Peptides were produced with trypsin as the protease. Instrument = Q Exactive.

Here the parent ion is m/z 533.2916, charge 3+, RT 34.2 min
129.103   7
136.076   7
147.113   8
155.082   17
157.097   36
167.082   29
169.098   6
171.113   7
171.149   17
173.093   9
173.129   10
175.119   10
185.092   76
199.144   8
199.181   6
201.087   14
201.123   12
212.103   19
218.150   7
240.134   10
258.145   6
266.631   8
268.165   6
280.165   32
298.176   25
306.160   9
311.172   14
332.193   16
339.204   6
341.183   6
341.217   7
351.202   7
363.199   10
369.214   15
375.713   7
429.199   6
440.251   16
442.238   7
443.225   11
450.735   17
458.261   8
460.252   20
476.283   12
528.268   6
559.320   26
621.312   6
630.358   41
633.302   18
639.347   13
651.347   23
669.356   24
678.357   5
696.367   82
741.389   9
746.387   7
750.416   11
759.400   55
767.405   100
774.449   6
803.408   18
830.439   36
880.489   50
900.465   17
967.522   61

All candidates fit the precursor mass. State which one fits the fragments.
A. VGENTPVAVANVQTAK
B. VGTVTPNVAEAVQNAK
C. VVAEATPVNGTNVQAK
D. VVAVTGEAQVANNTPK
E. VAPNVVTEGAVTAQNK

B. b and y ion matches: 3 for A, 13 for B, 6 for C, 2 for D and 4 for E.

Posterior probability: 0.99
Identified fragments: 129.103 -> a2+, 147.113 -> y1+, 157.097 -> b2+, 201.123 -> y2-NH3+, 218.150 -> y2+, 240.134 -> b3-H2O+, 258.145 -> b3+, 280.165 -> y5++, 298.176 -> internal VTP, 311.172 -> internal PNV, 332.193 -> y3+, 339.204 -> b4-H2O+, 440.251 -> b5-H2O+, 442.238 -> y4-H2O+, 443.225 -> y4-NH3+, 458.261 -> b5+, 460.252 -> y4+, 559.320 -> y5+, 630.358 -> y6+, 651.347 -> b7-H2O+, 669.356 -> b7+, 741.389 -> y7-H2O+, 750.416 -> b8-H2O+, 759.400 -> y7+, 830.439 -> y8+